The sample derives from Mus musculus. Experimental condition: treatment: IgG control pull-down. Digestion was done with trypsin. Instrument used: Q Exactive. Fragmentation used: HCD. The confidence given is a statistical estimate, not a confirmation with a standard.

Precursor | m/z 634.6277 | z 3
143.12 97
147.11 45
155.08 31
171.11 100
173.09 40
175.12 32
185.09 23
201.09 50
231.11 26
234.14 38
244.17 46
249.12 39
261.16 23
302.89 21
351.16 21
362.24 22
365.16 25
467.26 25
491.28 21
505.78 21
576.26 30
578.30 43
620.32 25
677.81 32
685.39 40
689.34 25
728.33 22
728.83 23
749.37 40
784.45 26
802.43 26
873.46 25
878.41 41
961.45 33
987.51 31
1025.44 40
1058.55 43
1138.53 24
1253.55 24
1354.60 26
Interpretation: VAEFTTN[+0.9840]LM[+15.9949]EEEEKSK
Confidence: near certain
Modified residues: deamidation on N7 and oxidation on M9
Molecular formula: C80H128N18O33S
Calculated monoisotopic mass: 1900.8612 Da
Mass error: +0.0 ppm
Intensity explained: 59%
Cleavages seen: 13 of 15
Protein: Myosin-9 (Myh9, Q8VDD5)
Protein positions: 1001-1016
Identified fragments:
a2: 143.12
y1: 147.11
b2: 171.11
AE-28 internal: 173.09
AE internal: 201.09
FT-18 internal: 231.11
y2: 234.14
FT internal: 249.12
y3: 362.24
y4: 491.28
y5: 620.32
y11(2+): 677.81
y12(2+): 728.33
y12(2+) isotope: 728.83
y6: 749.37
y7: 878.41
y8-64: 961.45
y8: 1025.44
y9: 1138.53
y10: 1253.55
y11: 1354.60